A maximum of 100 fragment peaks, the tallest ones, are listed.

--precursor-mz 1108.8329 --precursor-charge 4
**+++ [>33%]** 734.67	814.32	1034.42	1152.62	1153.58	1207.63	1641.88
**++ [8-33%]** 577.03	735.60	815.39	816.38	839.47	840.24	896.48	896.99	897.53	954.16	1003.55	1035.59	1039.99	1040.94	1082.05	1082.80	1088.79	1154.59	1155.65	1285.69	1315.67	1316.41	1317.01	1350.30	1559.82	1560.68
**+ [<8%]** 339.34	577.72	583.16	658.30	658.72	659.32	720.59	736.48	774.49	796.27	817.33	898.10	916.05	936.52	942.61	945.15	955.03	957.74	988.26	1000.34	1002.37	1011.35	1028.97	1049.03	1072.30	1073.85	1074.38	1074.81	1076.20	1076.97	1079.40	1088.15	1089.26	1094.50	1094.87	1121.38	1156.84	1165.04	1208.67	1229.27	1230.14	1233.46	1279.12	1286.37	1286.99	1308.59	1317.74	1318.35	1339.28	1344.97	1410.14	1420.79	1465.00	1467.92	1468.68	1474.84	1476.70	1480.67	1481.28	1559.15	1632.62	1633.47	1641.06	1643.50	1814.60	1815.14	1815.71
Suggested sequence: (tmtpro)-QVYQIVK(tmtpro)PLNPNFC(cam)FLQC(cam)TSAYPLQPEDANLR
Probability correct: 90%
Other candidates: none found
Modifications: a TMTpro tag on the N-terminus, a TMTpro tag on K7, carbamidomethylation on C14 and carbamidomethylation on C18
Precursor mass error: +0.5 ppm
Explained intensity: 35%
Bonds covered: 9 of 31
From protein: N-acetylneuraminate-9-phosphate synthase (Nans, Q99J77)
Fragment ions: 577.03 y10^2+, 734.67 b7^2+, 814.32 y7, 815.39 y7 isotope, 839.47 b9^2+, 896.48 b10^2+, 936.52 b5, 942.61 y8, 1152.62 y10, 1153.58 y10 isotope, 1285.69 b16^2+, 1315.67 y11, 1467.92 b7, 1559.82 b21^2+, 1641.06 b22^2+

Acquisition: Taxon: Mus musculus. Experimental condition: material: retina; mixed conditions: nine mouse strains at 4, 12 and 18 months, both sexes, plus pooled carrier channel. The proteins had been digested by trypsin. These are CID spectra acquired on Orbitrap Eclipse. Low-resolution MS/MS; allow 0.5 m/z on fragment masses.